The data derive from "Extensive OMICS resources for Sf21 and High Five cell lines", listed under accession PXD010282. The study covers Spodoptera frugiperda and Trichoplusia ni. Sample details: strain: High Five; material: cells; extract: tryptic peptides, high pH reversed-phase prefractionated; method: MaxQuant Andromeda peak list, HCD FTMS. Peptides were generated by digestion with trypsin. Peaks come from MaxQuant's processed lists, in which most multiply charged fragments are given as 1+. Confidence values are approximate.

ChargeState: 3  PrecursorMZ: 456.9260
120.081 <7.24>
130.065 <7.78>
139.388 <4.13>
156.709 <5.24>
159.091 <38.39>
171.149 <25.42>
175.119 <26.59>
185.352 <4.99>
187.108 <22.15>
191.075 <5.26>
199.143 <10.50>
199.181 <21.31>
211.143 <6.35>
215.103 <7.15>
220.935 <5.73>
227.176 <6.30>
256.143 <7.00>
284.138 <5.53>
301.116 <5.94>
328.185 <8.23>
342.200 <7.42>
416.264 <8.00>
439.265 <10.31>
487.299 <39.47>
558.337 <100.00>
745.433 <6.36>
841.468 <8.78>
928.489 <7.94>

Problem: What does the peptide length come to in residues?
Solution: The peptide has 12 residues.

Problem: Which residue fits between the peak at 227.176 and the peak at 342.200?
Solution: The step is 115.024; aspartate (D) has residue mass 115.027 and matches it.

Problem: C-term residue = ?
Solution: R, arginine.

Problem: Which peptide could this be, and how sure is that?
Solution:
1. LLDVSPWAAQLR	almost certain, 99%

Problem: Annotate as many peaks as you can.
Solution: 159.09 (immonium W) | 175.12 (y1) | 187.11 (internal VS) | 199.18 (a2) | 215.10 (internal DV) | 227.18 (b2) | 256.14 (internal PW-28) | 284.14 (internal PW) | 328.19 (internal LDV) | 342.20 (b3) | 416.26 (y3) | 487.30 (y4) | 558.34 (y5) | 841.47 (y7)

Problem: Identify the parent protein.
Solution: DnaJ homolog subfamily C member 3 (LOC113493013, A0A7E5VE52, Trichoplusia ni), residues 176 to 187.

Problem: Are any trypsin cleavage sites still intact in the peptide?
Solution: No missed cleavages.

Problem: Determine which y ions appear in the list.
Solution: y1, y3, y4, y5 and y7.

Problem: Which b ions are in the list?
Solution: b2 and b3.